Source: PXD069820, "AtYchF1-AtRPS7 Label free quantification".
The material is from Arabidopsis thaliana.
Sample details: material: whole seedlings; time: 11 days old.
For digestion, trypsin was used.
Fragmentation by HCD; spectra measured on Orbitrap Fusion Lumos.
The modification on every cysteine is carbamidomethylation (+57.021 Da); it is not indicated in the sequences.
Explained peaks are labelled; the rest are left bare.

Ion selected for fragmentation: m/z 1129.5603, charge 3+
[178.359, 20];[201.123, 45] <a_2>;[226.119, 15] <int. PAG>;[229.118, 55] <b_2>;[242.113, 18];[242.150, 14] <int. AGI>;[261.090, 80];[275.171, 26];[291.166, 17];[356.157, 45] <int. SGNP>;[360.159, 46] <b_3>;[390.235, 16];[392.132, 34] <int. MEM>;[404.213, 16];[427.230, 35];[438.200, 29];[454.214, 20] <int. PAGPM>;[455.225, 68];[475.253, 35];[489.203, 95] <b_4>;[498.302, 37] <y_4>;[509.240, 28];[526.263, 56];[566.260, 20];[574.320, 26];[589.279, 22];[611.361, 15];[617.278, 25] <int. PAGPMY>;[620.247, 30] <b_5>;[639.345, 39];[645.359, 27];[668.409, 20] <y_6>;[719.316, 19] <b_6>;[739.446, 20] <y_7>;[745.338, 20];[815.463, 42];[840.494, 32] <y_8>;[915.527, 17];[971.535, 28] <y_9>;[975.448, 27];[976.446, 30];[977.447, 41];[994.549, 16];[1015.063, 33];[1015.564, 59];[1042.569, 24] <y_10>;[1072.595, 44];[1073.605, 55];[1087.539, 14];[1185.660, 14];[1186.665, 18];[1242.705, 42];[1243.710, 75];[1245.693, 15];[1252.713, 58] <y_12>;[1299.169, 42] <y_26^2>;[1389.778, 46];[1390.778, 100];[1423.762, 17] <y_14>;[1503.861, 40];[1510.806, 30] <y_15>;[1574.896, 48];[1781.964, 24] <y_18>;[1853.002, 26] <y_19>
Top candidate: DIMEMVAPAGPMYQAGTLSGNPLAMTAGIHTLK
Est. probability: 99%
Mods: none
Molecular formula: C147H240N38O45S4
Precursor mass error: +1.4 ppm
Explained intensity: 37%
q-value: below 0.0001
Neutral mass: 3385.659 Da
Stretches of unproven order: D1-I2, P8-Q14, G16-L18, G20-N21, P22-L23, G28-I29, H30-K33
Probable co-eluting peptide: VEPGSNVAIFGLGTVGLAVAEGAK [z=2] - 275.171 y_3; 404.213 y_4; 475.253 y_5; 574.320 y_6; 645.359 y_7; 815.463 y_9; 1072.595 y_12; 1242.705 y_14; 1389.778 y_15